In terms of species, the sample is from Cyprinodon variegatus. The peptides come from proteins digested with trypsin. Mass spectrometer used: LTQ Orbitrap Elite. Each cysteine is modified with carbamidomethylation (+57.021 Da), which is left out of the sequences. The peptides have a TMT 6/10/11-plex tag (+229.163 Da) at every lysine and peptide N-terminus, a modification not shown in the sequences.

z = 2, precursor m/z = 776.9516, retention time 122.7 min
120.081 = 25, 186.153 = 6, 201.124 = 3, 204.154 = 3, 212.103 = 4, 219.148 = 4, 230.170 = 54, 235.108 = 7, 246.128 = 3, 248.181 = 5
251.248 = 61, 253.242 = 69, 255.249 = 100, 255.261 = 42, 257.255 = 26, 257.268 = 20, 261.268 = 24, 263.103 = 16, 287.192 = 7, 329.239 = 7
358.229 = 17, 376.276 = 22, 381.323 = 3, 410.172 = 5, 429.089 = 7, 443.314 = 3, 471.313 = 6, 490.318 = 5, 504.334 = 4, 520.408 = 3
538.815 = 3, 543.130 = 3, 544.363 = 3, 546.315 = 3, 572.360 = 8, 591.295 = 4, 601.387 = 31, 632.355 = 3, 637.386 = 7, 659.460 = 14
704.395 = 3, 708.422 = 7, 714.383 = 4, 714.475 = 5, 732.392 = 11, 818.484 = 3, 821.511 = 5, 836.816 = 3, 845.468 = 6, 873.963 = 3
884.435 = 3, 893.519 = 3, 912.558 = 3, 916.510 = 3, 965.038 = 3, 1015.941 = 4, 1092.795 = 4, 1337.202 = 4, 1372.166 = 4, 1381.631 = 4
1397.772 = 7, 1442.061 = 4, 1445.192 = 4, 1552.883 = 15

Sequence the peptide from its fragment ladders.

Precursor at m/z 776.9516 and 2+, hence neutral mass 1551.889 Da.

The y ladder begins at 19.018 (water plus a proton) and is read from the C-terminus:
y1 376.276: +357.258 = K(+229.16)
y2 490.318: +114.042 = N
y3 637.386: +147.068 = F
y4 708.422: +71.036 = A
y5 821.511: +113.089 = L/I
Gap between the last y ion and the whole peptide (MH+): 731.38 = a gap, left open

b ladder (N-terminus first), start = proton (1.007):
b1 287.192: +286.185 = G with the terminal +229.16
b2 358.229: +71.037 = A
b3 471.313: +113.084 = L/I
b4 572.360: +101.047 = T
b5 732.392: +160.032 = C(+57.02)
b6 845.468: +113.076 = L/I
b7 916.510: +71.042 = A
Remainder from the last b ion to MH+ minus water: 618.38 = a gap, left open

For the matched peptide, GALTCLAFNK, the calculated mass is 1551.885 Da. Telling L from I takes more than these masses.

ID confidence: 99%
Identified fragments: 376.28 y1; 490.32 y2; 637.39 y3; 708.42 y4; 821.51 y5; 287.19 b1; 358.23 b2; 471.31 b3; 572.36 b4; 732.39 b5; 845.47 b6; 916.51 b7; 714.38 b5-H2O; 443.31 a3; 544.36 a4; 704.40 a5; 1552.88 precursor; 120.08 immonium F; 230.17 tag ion